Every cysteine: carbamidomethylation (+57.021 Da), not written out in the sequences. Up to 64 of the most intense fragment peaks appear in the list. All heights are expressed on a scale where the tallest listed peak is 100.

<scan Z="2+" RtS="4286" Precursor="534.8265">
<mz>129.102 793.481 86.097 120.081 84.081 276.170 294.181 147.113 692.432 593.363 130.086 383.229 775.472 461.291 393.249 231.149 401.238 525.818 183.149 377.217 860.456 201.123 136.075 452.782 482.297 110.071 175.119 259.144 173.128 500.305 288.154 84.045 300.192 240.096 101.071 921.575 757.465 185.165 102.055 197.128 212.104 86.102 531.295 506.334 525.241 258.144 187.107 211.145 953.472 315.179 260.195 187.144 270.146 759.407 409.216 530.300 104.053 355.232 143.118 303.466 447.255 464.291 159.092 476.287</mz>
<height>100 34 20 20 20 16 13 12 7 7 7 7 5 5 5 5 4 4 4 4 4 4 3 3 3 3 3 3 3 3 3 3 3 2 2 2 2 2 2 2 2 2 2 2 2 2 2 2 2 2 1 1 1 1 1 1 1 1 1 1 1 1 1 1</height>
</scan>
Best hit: FKTVSLVFK
Reliability: near certain, 99%
Molecular formula: C53H85N11O12
Precursor neutral mass: 1067.638 Da
Order taken from the database: none
Explained peaks:
imm. K-NH3	84.08
imm. L/I	86.10
imm. F	120.08
y1-H2O	129.10
y1-NH3	130.09
y1	147.11
internal-TV-CO	173.13
internal-VS	187.11
internal-TV	201.12
b2-NH3	259.14
internal-TVS-H2O	270.15
b2	276.17
internal-TVS	288.15
y2	294.18
internal-VSL	300.19
b3	377.22
y3	393.25
internal-TVSL	401.24
y8-NH3(2+)	452.78
y8(2+)	461.29
b4	476.29
y4	506.33
precursor-H2O(2+)	525.82
y5	593.36
y6	692.43
b7-H2O	757.47
b7	775.47
y7	793.48
y8	921.58

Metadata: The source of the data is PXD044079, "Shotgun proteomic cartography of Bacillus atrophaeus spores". Sample: Bacillus atrophaeus ATCC 9372. Digest: trypsin. The experiment used Q Exactive HF as its mass spectrometer.